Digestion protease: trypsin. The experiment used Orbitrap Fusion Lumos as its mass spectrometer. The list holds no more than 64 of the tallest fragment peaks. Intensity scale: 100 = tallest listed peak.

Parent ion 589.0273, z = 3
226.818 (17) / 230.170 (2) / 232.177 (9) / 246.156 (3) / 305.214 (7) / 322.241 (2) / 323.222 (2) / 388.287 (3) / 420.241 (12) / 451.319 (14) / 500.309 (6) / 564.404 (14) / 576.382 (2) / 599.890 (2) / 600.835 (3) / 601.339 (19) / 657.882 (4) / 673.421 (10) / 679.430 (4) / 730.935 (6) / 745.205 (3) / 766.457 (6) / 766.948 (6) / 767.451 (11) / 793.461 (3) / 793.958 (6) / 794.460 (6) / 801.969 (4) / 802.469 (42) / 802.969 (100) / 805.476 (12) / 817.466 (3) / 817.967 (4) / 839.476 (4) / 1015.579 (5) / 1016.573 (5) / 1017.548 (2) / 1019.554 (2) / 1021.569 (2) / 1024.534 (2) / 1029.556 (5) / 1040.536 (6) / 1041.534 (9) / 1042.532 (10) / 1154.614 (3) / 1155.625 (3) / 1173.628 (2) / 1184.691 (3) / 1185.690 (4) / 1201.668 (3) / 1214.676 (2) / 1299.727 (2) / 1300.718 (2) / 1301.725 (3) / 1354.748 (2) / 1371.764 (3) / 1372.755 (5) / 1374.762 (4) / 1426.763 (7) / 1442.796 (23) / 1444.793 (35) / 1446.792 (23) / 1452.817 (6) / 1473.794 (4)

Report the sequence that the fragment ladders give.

Precursor m/z 589.0273, charge 3+, neutral mass 1764.060 Da.

y series from the C-terminal end, starting value H2O + H+ (19.018):
y1 451.319: +432.301 = K(+304.21)
y2 564.404: +113.085 = L/I
y3 679.430: +115.026 = D
y4 766.457: +87.027 = S
How far from the last y ion to MH+? 998.61 = an unresolved gap

The b series is read from the N-terminus and starts from a proton (1.007):
b1 420.241: +419.234 = D with the terminal +304.21
b ion 1201.668: +781.427 = an unresolved gap
From the end of the b ladder to the whole peptide (MH+, less water): 545.39 = a gap that could be K(+304.21) + L/I

Between the cleavages of b 420.241 and y 766.457, by the precursor mass: 579.38 = a gap that could be F + K(+304.21)

These singly charged ions give only part of the sequence: [+304.2071]-D<579.38>SDLK[+304.2071]. L is written for L/I.

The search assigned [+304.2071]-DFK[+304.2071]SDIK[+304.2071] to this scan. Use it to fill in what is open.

579.38: FK[+304.2071], 579.371 by calculation
The peptide's calculated mass is 1764.060 Da.

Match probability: 99%
Ion assignments:
451.32 → y1
564.40 → y2
679.43 → y3
766.46 → y4
599.89 → y5++
673.42 → y6++
420.24 → b1
500.31 → b3++
1201.67 → b5
601.34 → b5++
657.88 → b6++
305.21 → intact tag